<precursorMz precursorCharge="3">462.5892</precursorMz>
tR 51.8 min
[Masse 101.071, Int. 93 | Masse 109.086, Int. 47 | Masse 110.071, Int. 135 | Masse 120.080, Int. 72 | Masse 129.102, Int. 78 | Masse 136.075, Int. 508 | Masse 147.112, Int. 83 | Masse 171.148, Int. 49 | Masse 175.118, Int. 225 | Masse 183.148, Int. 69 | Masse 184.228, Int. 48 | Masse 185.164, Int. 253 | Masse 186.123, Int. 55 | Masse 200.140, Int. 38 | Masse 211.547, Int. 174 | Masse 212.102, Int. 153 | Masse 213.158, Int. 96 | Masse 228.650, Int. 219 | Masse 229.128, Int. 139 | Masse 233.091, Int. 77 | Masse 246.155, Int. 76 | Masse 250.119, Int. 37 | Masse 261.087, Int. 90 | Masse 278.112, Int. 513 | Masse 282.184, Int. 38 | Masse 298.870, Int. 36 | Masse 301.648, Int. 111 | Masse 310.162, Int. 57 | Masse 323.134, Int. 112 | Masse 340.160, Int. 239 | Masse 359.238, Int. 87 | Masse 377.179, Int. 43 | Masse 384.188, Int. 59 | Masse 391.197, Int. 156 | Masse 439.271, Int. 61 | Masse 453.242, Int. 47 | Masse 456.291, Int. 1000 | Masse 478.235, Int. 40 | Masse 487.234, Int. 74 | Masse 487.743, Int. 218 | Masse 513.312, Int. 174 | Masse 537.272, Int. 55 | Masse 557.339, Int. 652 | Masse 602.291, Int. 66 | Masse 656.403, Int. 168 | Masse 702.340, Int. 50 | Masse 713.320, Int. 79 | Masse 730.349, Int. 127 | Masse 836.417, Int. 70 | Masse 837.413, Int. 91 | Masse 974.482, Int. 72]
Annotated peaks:
y(1)	175.118
y(2)	246.155
y(3)	359.238
y(4)	456.291
y(4)++	228.650
y(5)	557.339
y(6)	656.403
b(2)	278.112
b(3)	391.197
b(5)	602.291
b(6)	730.349
y(2)-NH3	229.128
b(2)-NH3	261.087
b(6)-NH3	713.320
a(2)	250.119
int PN	212.102
int PLA	282.184
int PNQ	340.160
int LPNQ	453.242
Imm-Q	101.071
Imm-Y	136.075
Putative IDs:
1. YNLPNQVTPLAR: 99%
Mods: none
Precursor error: -0.4 ppm
Intensity explained: 64%

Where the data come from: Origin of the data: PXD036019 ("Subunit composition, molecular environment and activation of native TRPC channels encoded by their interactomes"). The study's record names Mus musculus and Rattus norvegicus. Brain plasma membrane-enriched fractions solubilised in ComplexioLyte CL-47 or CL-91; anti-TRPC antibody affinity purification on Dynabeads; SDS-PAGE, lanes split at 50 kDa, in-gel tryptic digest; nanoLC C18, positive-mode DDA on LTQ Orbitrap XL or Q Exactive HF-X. The sample: material: brain plasma membrane-enriched fraction; genotype: TRPC1 knockout; treatment: affinity purification with anti-TRPC1 antibodies (1A+1B); extract: solubilised in ComplexioLyte CL-91. Digestion protease: trypsin.